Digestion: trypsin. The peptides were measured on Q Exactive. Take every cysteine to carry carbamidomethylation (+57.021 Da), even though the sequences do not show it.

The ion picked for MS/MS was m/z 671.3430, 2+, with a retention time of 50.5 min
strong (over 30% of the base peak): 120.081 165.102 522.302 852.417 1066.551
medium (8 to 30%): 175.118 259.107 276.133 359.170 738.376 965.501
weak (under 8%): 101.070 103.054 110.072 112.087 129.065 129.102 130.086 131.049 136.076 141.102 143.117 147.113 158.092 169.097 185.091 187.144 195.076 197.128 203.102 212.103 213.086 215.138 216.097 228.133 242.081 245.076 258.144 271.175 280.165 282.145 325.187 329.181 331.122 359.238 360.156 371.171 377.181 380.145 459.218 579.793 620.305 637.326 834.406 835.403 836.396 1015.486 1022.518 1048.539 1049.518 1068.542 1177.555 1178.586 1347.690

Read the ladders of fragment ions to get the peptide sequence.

The neutral mass is 1340.671 Da for the 2+ precursor at m/z 671.3430.

Here is the y series, read from the C-terminus and starting from water plus a proton (19.018):
y1 175.118: +156.100 = R
y3 359.238: +184.120 = a gap that may be A + L/I (this step gives no order)
y4 522.302: +163.064 = Y
y5 637.326: +115.024 = D
y6 738.376: +101.050 = T
y7 852.417: +114.041 = N
y8 965.501: +113.084 = L/I
y9 1066.551: +101.050 = T
MH+ exceeds the last y ion by 275.13, corresponding to a gap that may be F + Q, or K + M(+15.99) (this step gives no order)

b series, read from the N-terminus, beginning at a proton (1.007):
b2 276.133: +275.126 = a gap that may be F + Q, or K + M(+15.99) (this step gives no order)
b3 377.181: +101.048 = T

That gives [gap 275.126]TLNTDY[gap 184.120]R; these steps do not settle the rest. Leu and Ile weigh the same, so both are written L.

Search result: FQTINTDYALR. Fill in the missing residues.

275.126: FQ, 275.127 by calculation
184.120: AL, 184.121 by calculation
Calculated mass 1340.672 Da; observed 1340.671 Da.

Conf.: 99%
Peaks accounted for:
101.070,Q immonium
112.087,R-NH3 immonium
120.081,F immonium
136.076,Y immonium
158.092,y(1)-NH3
175.118,y(1)
187.144,TI-CO internal
197.128,TI-H2O internal
215.138,TI internal
216.097,NT internal
228.133,IN internal
259.107,b(2)-NH3
271.175,y(2)-NH3
276.133,b(2)
329.181,TIN internal
331.122,NTD internal
359.170,b(3)-H2O
359.238,y(3)
360.156,b(3)-NH3
377.181,b(3)
380.145,TDY internal
522.302,y(4)
620.305,y(5)-NH3
637.326,y(5)
738.376,y(6)
834.406,y(7)-H2O
852.417,y(7)
965.501,y(8)
1048.539,y(9)-H2O
1049.518,y(9)-NH3
1066.551,y(9)